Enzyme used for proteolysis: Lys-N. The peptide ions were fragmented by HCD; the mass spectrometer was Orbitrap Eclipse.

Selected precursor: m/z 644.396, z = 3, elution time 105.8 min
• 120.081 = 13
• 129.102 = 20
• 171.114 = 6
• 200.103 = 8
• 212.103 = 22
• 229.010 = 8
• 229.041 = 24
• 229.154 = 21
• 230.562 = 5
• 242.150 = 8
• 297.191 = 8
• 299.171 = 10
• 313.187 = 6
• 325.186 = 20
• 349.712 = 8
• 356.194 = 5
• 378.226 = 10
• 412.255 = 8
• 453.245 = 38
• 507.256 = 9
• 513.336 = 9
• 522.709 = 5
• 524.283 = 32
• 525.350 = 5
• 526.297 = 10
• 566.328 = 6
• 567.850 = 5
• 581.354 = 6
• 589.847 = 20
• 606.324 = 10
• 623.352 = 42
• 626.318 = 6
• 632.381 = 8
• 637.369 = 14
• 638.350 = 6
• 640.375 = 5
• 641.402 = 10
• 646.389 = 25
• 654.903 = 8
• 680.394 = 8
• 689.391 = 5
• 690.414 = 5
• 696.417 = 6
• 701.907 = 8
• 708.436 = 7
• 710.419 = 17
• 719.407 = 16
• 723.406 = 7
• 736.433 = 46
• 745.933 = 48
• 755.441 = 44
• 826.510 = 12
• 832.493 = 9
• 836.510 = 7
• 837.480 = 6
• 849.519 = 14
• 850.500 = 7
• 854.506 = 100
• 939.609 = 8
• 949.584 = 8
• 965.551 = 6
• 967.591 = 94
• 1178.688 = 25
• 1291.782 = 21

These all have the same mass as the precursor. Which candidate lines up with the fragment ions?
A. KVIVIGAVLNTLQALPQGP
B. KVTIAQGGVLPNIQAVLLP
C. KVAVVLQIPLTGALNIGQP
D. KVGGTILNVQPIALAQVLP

B = KVTIAQGGVLPNIQAVLLP. b and y ions with a match: 0 for A, 14 for B, 0 for C and 3 for D.

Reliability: 99%
Explained peaks:
171.114,internal AV
200.103,internal AQ
212.103,internal PN
229.154,y(2)
242.150,internal IQ
299.171,internal QAV
313.187,internal IAQ
325.186,internal LPN
349.712,b(7)++
356.194,internal NIQ
378.226,b(8)++
412.255,internal IQAV
453.245,internal PNIQ
513.336,b(5)
524.283,internal PNIQA
589.847,b(12)++
623.352,internal PNIQAV
641.402,b(6)
646.389,b(13)++
701.907,b(14)-NH3++
710.419,b(14)++
745.933,b(15)++
755.441,b(8)
826.510,a(9)
837.480,b(9)-NH3
850.500,y(8)-NH3
854.506,b(9)
949.584,b(10)-H2O
967.591,b(10)
1178.688,b(12)
1291.782,b(13)